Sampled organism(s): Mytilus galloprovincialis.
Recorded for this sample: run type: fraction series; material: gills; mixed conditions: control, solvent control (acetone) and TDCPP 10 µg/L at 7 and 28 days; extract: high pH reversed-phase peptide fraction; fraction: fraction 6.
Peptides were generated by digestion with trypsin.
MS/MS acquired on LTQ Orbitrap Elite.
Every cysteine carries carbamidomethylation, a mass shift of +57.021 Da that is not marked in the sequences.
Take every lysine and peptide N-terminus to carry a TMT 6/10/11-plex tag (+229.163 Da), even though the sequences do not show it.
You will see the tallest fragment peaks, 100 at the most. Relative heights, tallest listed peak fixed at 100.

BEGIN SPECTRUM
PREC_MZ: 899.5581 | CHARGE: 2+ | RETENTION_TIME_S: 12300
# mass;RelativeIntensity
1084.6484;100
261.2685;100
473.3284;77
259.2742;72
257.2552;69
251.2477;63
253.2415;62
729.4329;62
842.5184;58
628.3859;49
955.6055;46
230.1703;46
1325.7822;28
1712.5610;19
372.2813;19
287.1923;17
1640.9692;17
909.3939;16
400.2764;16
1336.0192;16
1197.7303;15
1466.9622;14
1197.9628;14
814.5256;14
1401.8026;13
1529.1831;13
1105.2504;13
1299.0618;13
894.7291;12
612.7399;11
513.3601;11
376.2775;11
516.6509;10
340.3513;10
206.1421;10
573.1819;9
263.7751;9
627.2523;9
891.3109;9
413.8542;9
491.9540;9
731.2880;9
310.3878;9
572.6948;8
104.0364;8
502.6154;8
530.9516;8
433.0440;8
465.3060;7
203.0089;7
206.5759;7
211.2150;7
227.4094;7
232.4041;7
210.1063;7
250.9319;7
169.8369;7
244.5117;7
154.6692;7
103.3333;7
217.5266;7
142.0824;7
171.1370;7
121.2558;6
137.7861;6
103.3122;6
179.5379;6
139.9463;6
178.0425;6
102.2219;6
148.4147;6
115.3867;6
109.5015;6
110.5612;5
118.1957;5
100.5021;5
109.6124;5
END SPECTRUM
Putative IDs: {"GILDTILEIQPK": "99%"}
Modified residues: only the fixed ones | Formula: C77[13C]8H146N16[15N]2O23 | Calculated monoisotopic mass: 1797.1017 Da | Precursor error: -0.0 ppm | Intensity explained: 40% | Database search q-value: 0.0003 | Protein match: Dynein heavy chain, axonemal (MGAL_10B002493, A0A8B6FN07) | Taxon: Mytilus galloprovincialis | Stretches of unproven order: none
Matched peaks: [(1084.6484, "b8"), (473.3284, "y2"), (729.4329, "b5"), (842.5184, "b6"), (628.3859, "b4"), (955.6055, "b7"), (230.1703, "cleaved tag"), (1325.7822, "b10"), (372.2813, "a2"), (287.1923, "b1"), (400.2764, "b2"), (1197.7303, "b9"), (814.5256, "a6"), (513.3601, "b3"), (376.2775, "y1")]